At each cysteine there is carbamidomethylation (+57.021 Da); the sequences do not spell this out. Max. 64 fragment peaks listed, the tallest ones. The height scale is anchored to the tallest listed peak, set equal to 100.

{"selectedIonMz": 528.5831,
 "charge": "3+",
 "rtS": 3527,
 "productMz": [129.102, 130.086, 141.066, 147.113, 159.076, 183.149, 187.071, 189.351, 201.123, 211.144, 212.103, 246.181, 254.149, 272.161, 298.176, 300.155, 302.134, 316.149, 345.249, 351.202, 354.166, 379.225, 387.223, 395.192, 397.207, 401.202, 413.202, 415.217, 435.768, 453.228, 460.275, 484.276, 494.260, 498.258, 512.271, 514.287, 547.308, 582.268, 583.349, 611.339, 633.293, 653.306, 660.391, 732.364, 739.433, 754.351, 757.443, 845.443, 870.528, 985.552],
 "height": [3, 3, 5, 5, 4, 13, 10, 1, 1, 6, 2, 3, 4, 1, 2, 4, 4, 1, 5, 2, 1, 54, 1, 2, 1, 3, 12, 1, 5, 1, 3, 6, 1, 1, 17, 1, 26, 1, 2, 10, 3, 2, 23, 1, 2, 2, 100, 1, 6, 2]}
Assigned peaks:
453.228 y3 +MFR
582.268 y4 +E
653.306 y5 +A
754.351 y6 +T
Best candidate: MNKPVEMTAEMFR
Confidence: good
Other candidates: none in contention
Chemical formula: C67H110N18O20S3
Calculated monoisotopic mass: 1582.7306 Da
Error: -2.0 ppm
Share of listed intensity explained: 2%
Cleavages seen: 4 of 12
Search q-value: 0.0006
Protein: Thioredoxin (trxA, D8DTT2)
Protein positions: 51-63
Protein's organism: Segatella baroniae
Order not shown by the fragments: M1-M7, M11-R13
Likely also present: ADLPISDVVK (2+), giving y1 147.113, b2 187.071, y2 246.181, b3 300.155, y3 345.249, b4 397.207, y4 460.275, y5 547.308, y6 660.391, y7 757.443, y8 870.528, y9 985.552

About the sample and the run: The sample under study is from Segatella baroniae B14. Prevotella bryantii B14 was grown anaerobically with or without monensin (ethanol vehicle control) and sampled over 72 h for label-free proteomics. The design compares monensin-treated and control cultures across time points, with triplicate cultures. The sample: strain: B14; material: cells; medium: M2-B. Peptides were generated by digestion with trypsin. Acquisition: HCD on Q Exactive HF.